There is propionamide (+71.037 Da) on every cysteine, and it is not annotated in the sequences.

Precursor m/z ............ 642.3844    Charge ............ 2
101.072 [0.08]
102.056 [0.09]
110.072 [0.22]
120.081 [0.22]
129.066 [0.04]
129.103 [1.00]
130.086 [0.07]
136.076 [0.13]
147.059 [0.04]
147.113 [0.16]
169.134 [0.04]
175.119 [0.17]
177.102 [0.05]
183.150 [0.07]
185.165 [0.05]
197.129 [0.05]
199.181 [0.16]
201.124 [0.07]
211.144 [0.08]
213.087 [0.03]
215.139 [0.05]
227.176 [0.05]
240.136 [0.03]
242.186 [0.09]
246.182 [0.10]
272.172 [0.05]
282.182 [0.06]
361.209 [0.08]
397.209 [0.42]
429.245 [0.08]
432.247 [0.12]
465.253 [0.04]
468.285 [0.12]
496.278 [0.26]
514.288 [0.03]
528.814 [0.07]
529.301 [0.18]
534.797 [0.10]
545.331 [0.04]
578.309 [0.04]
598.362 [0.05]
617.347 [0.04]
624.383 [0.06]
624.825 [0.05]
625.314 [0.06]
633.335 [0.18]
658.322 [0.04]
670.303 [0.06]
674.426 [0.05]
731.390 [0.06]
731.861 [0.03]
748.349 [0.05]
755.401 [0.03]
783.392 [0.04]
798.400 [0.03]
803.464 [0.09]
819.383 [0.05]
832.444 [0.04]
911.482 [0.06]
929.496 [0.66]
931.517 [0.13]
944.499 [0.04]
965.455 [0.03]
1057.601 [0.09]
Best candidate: ILKPTDENLLK - 0.99
Modified residues: none | Chemical formula: C58H102N14O18 | Theoretical neutral mass: 1282.7497 Da | Precursor error: +3.6 ppm | Backbone bonds with an ion: 6 of 10 | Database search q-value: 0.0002 | Organism: Homo sapiens
Annotated peaks:
101.072 [0.08] (none)
102.056 [0.09] (imm(E))
110.072 [0.22] (none)
120.081 [0.22] (none)
129.066 [0.04] (none)
129.103 [1.00] (y1-H2O)
130.086 [0.07] (y1-NH3)
136.076 [0.13] (none)
147.059 [0.04] (none)
147.113 [0.16] (y1)
169.134 [0.04] (none)
175.119 [0.17] (none)
177.102 [0.05] (none)
183.150 [0.07] (none)
185.165 [0.05] (none)
197.129 [0.05] (none)
199.181 [0.16] (a2)
201.124 [0.07] (none)
211.144 [0.08] (none)
213.087 [0.03] (none)
215.139 [0.05] (none)
227.176 [0.05] (b2)
240.136 [0.03] (none)
242.186 [0.09] (y2-H2O)
246.182 [0.10] (none)
272.172 [0.05] (none)
282.182 [0.06] (none)
361.209 [0.08] (none)
397.209 [0.42] (none)
429.245 [0.08] (none)
432.247 [0.12] (none)
465.253 [0.04] (y8^2)
468.285 [0.12] (none)
496.278 [0.26] (none)
514.288 [0.03] (none)
528.814 [0.07] (none)
529.301 [0.18] (y9^2)
534.797 [0.10] (none)
545.331 [0.04] (none)
578.309 [0.04] (none)
598.362 [0.05] (y5-H2O)
617.347 [0.04] (none)
624.383 [0.06] (none)
624.825 [0.05] (none)
625.314 [0.06] (none)
633.335 [0.18] (none)
658.322 [0.04] (none)
670.303 [0.06] (int. PTDENL)
674.426 [0.05] (none)
731.390 [0.06] (y6)
731.861 [0.03] (none)
748.349 [0.05] (none)
755.401 [0.03] (none)
783.392 [0.04] (none)
798.400 [0.03] (none)
803.464 [0.09] (none)
819.383 [0.05] (none)
832.444 [0.04] (y7)
911.482 [0.06] (b8)
929.496 [0.66] (y8)
931.517 [0.13] (none)
944.499 [0.04] (none)
965.455 [0.03] (none)
1057.601 [0.09] (y9)

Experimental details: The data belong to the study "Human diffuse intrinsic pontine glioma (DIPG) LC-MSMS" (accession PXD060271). Derived from Homo sapiens. The digest was prepared with trypsin. The instrument in this experiment was Q Exactive HF; ions were fragmented by HCD.